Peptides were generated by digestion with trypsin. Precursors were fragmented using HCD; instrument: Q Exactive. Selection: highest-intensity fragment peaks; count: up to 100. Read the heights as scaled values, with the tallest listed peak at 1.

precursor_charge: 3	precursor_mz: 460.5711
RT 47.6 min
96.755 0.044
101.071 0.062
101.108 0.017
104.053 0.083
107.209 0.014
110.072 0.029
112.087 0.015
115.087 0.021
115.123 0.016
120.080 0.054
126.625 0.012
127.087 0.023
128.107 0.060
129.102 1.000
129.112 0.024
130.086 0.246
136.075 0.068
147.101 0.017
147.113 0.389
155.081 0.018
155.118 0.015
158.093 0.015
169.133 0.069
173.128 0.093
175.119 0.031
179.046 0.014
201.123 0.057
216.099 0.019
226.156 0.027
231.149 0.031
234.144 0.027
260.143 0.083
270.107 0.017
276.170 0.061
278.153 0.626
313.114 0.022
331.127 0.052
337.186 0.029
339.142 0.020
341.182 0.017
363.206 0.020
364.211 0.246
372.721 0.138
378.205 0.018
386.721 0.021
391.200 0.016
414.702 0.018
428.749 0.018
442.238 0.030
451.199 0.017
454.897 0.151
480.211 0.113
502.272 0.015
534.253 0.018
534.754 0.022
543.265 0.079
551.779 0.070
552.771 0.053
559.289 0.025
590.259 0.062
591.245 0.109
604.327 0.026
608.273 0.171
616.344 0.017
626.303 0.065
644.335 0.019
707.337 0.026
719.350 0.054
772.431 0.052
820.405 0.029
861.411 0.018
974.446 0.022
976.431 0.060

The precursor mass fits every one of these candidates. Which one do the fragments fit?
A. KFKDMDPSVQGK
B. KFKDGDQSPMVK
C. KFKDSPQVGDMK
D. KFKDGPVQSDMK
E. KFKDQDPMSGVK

D, namely KFKDGPVQSDMK.

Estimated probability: 99%
Marked peaks:
* 101.07 = imm(Q)
* 101.11 = a1
* 104.05 = imm(M)
* 120.08 = imm(F)
* 127.09 = int. GP-CO
* 129.10 = y1-H2O
* 130.09 = y1-NH3
* 147.11 = y1
* 155.08 = int. GP
* 216.10 = int. QS
* 260.14 = y2-H2O
* 270.11 = int. DGP
* 276.17 = b2
* 278.15 = y2
* 313.11 = int. QSD-H2O
* 331.13 = int. QSD
* 337.19 = b6^2+
* 378.21 = b7-NH3^2+
* 386.72 = b7^2+
* 391.20 = int. FKD
* 442.24 = b8-NH3^2+
* 454.90 = precursor-NH3^3+
* 480.21 = y4
* 543.27 = b10-NH3^2+
* 551.78 = b10^2+
* 552.77 = y10^2+
* 559.29 = b5-NH3
* 590.26 = y5-H2O
* 591.25 = y5-NH3
* 608.27 = y5
* 626.30 = y11^2+
* 707.34 = y6
* 772.43 = b7
* 861.41 = y8
* 976.43 = y9